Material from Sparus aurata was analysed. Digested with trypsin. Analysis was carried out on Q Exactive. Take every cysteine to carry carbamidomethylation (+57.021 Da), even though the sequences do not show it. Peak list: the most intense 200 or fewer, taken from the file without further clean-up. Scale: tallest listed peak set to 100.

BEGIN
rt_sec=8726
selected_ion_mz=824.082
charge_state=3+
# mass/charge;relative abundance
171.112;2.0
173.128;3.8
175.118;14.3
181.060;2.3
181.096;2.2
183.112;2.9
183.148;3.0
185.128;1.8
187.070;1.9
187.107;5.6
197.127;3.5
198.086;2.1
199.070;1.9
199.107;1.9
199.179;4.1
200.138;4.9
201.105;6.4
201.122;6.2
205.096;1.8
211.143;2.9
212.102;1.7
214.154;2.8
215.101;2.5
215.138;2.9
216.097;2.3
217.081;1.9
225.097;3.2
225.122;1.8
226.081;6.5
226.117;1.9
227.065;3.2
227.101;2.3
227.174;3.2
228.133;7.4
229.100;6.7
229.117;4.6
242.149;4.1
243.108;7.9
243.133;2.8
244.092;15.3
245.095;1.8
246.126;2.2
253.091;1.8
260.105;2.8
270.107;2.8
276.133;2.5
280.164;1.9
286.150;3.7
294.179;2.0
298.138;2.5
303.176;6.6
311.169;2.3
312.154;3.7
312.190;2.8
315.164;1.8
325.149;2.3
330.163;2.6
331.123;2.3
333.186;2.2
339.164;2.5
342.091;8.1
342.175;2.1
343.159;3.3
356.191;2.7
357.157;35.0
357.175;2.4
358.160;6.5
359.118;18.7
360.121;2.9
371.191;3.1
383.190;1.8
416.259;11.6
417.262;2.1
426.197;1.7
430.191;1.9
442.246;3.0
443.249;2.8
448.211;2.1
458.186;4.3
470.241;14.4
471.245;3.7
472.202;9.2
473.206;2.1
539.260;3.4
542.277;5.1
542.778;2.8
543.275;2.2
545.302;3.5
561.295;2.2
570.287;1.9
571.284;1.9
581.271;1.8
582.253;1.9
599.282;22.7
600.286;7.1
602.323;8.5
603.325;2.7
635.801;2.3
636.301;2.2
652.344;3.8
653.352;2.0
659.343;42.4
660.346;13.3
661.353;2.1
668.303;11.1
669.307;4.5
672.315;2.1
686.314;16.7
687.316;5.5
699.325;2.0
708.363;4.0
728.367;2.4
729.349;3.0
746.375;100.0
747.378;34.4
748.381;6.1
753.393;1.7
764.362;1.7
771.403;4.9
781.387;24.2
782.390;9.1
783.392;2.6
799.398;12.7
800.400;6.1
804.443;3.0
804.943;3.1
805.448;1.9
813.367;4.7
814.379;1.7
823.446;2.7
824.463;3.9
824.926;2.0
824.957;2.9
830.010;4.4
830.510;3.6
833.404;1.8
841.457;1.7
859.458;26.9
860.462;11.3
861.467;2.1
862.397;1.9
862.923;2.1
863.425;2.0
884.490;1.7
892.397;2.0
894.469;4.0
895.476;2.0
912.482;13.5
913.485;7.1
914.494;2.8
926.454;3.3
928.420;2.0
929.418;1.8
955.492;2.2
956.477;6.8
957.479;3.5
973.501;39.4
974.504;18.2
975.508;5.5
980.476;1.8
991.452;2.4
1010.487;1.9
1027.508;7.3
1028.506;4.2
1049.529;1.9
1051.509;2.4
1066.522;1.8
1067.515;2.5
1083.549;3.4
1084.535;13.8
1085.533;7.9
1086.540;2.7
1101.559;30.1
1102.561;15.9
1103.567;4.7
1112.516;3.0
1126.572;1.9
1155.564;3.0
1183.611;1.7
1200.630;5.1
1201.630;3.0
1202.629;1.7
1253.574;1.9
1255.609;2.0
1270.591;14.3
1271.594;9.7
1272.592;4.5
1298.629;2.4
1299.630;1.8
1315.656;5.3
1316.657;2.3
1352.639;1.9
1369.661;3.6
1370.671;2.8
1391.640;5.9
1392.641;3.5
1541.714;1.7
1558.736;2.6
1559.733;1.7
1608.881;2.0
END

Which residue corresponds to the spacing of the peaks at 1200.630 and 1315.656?
Measured gap 115.026 versus residue mass 115.027: a match to aspartate (D).

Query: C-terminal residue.
Residue: arginine (R).

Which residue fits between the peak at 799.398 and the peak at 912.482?
The spacing of 113.084 matches leucine or isoleucine (L/I), whose residue mass is 113.084.

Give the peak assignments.
175.118 [y1 +R] | 303.176 [y2 +Q] | 416.259 [y3 +L] | 545.302 [y4 +E] | 602.323 [y5 +G] | 659.343 [y6 +G] | 746.375 [y7 +S] | 859.458 [y8 +L] | 973.501 [y9 +N] | 1101.559 [y10 +Q] | 1200.630 [y11 +V] | 1315.656 [y12 +D] | 1558.736 [y14 +DQ] | 229.100 [b2 +PM] | 357.157 [b3 +Q] | 470.241 [b4 +I] | 599.282 [b5 +E] | 686.314 [b6 +S] | 799.398 [b7 +I] | 912.482 [b8 +I] | 1027.508 [b9 +D] | 1155.564 [b10 +Q] | 1270.591 [b11 +D] | 1369.661 [b12 +V] | 286.150 [y2-NH3] | 728.367 [y7-H2O] | 729.349 [y7-NH3] | 955.492 [y9-H2O] | 956.477 [y9-NH3] | 1083.549 [y10-H2O] | 1084.535 [y10-NH3] | 542.277 [y10-H2O 2+] | 1183.611 [y11-NH3] | 1298.629 [y12-NH3] | 1541.714 [y14-NH3] | 581.271 [b5-H2O] | 582.253 [b5-NH3] | 668.303 [b6-H2O] | 781.387 [b7-H2O] | 894.469 [b8-H2O] | 1010.487 [b9-NH3] | 1253.574 [b11-NH3] | 1352.639 [b12-NH3] | 201.105 [a2] | 442.246 [a4] | 571.284 [a5] | 771.403 [a7] | 884.490 [a8] | 173.128 [internal SI-CO] | 183.112 [internal SI-H2O] | 187.070 [internal GE] | 187.107 [internal DV-CO] | 199.070 [internal ES-H2O] | 199.179 [internal II-CO] | 200.138 [internal VQ-CO] | 201.122 [internal SI] | 214.154 [internal QI-CO] | 215.101 [internal DV] | 215.138 [internal IE-CO] | 216.097 [internal DQ-CO] | 217.081 [internal ES] | 225.122 [internal IE-H2O] | 227.174 [internal II] | 228.133 [internal VQ] | 229.117 [internal ID] | 242.149 [internal QI] | 243.108 [internal QN] | 243.133 [internal IE] | 244.092 [internal DQ] | 260.105 [internal MQ] | 312.154 [internal IES-H2O] | 315.164 [internal NLS] | 330.163 [internal IES] | 331.123 [internal SGGE] | 342.175 [internal VQN] | 343.159 [internal QDV] | 356.191 [internal QNL] | 357.175 [internal IDQ] | 359.118 [internal DQD] | 371.191 [internal QIE] | 443.249 [internal IESI] | 458.186 [internal DQDV] | 472.202 [internal IDQD] | 245.095 [internal DQ M+1] | 358.160 [b3 M+1] | 360.121 [internal DQD M+1] | 417.262 [y3 M+1] | 471.245 [b4 M+1] | 473.206 [internal IDQD M+1] | 542.778 [y10-H2O 2+ M+1] | 543.275 [y10-H2O 2+ M+2] | 600.286 [b5 M+1] | 603.325 [y5 M+1] | 660.346 [y6 M+1] | 661.353 [y6 M+2] | 669.307 [b6-H2O M+1] | 687.316 [b6 M+1] | 747.378 [y7 M+1] | 748.381 [y7 M+2] | 782.390 [b7-H2O M+1] | 783.392 [b7-H2O M+2] | 800.400 [b7 M+1] | 860.462 [y8 M+1] | 861.467 [y8 M+2] | 895.476 [b8-H2O M+1] | 913.485 [b8 M+1] | 914.494 [b8 M+2] | 957.479 [y9-NH3 M+1] | 974.504 [y9 M+1] | 975.508 [y9 M+2] | 1028.506 [b9 M+1] | 1085.533 [y10-NH3 M+1] | 1086.540 [y10-NH3 M+2] | 1102.561 [y10 M+1] | 1103.567 [y10 M+2] | 1201.630 [y11 M+1] | 1202.629 [y11 M+2] | 1271.594 [b11 M+1] | 1272.592 [b11 M+2] | 1299.630 [y12-NH3 M+1] | 1316.657 [y12 M+1] | 1370.671 [b12 M+1] | 1559.733 [y14 M+1]

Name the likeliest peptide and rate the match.
PMQIESIIDQDVQNLSGGELQR
How sure: confident
Runners-up: none

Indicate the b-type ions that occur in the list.
b2, b3, b4, b5, b6, b7, b8, b9, b10, b11 and b12.

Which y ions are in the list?
y1, y2, y3, y4, y5, y6, y7, y8, y9, y10, y11, y12 and y14.

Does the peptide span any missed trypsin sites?
It has none.

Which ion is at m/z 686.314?
At m/z 686.314 the ion is b6, which denotes the first 6 residues (PMQIES), charge 1+.